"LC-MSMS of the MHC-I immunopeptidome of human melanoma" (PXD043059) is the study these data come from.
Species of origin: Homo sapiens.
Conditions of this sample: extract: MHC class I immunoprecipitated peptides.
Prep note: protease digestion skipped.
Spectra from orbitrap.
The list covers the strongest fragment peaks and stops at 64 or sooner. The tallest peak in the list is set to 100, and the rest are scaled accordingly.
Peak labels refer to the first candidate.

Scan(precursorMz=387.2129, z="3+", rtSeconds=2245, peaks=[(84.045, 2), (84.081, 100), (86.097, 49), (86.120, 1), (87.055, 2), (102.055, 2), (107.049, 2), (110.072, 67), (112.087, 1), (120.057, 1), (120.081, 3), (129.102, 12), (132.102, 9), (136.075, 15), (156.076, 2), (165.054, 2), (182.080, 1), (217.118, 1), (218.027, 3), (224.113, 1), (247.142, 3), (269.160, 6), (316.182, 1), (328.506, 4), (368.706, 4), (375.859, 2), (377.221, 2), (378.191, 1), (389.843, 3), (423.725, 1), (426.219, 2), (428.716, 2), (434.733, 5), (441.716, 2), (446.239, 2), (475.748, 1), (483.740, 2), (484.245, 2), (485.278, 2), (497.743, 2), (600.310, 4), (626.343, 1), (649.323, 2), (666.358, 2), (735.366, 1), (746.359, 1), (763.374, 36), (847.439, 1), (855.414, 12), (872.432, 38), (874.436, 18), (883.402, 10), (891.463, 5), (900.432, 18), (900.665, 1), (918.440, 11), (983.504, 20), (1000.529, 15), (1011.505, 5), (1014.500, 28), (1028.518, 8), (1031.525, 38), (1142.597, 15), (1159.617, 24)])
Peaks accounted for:
  132.102 y_1
  269.160 y_2
  484.245 y_4
  377.221 y_6^2
  434.733 y_7^2
  1031.525 y_8
  891.463 b_7
  446.239 b_7^2
  1028.518 b_8
  368.706 y_6-NH3^2
  426.219 y_7-NH3^2
  1014.500 y_8-NH3
  874.436 b_7-NH3
  1011.505 b_8-NH3
  1000.529 a_8
  1159.617 parent
  485.278 internal-RITN
  84.081 imm(K-NH3)
  86.097 imm(L/I)
  87.055 imm(N)
  110.072 imm(H)
  112.087 imm(R-NH3)
  136.075 imm(Y)
First choice: KYDRITNHI
Conf.: confident, 99%
Mods: none; Molecular formula: C51H82N16O15; Calculated mass: 1158.6146 Da; Bonds covered: 6 of 8; Order not fixed by the main ion series: R4-I5, T6-N7